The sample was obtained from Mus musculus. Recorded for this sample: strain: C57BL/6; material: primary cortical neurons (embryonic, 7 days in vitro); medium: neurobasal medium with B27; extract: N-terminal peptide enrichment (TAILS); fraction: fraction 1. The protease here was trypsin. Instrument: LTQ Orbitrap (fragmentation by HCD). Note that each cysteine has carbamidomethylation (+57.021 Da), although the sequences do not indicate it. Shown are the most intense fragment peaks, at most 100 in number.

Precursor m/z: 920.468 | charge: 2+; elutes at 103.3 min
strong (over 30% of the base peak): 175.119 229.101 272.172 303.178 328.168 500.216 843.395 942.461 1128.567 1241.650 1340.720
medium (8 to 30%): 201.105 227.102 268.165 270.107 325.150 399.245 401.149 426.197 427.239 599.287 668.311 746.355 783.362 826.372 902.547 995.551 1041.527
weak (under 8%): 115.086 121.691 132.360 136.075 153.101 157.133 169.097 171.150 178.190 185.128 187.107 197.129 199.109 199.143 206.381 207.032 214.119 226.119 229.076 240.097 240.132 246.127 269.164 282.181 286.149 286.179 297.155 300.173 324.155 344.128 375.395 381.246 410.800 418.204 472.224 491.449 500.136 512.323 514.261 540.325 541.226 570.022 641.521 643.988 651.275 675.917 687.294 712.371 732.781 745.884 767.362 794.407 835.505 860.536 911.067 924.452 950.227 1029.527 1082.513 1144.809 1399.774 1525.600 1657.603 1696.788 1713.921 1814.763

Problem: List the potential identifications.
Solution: GDPMVVLSVVPGAAEDQR
Chance of being right: 99%

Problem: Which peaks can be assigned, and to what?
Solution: 169.097 is internal SV-H2O | 171.150 is internal VV-CO | 175.119 is y1 | 187.107 is internal SV | 197.129 is internal VP | 199.143 is internal VV | 201.105 is internal PM-CO | 226.119 is internal PGA | 229.101 is internal PM | 270.107 is b3 | 286.149 is y2-NH3 | 297.155 is internal PGAA | 303.178 is y2 | 328.168 is internal PMV | 344.128 is internal DPM | 401.149 is b4 | 418.204 is y3 | 426.197 is internal PGAAE | 427.239 is internal PMVV | 472.224 is a5 | 500.216 is b5 | 540.325 is internal PMVVL | 541.226 is internal PGAAED | 599.287 is b6 | 712.371 is b7 | 826.372 is y8-NH3 | 843.395 is y8 | 924.452 is y9-H2O | 942.461 is y9 | 1041.527 is y10 | 1128.567 is y11 | 1241.650 is y12 | 1340.720 is y13

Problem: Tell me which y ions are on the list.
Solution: y1, y2, y3, y8, y9, y10, y11, y12 and y13.

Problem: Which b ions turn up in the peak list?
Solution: b3, b4, b5, b6 and b7.

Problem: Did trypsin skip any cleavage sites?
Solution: No, none.

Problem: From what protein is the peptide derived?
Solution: Thioredoxin domain-containing protein 15 (Txndc15, Q6P6J9), residues 74 to 91.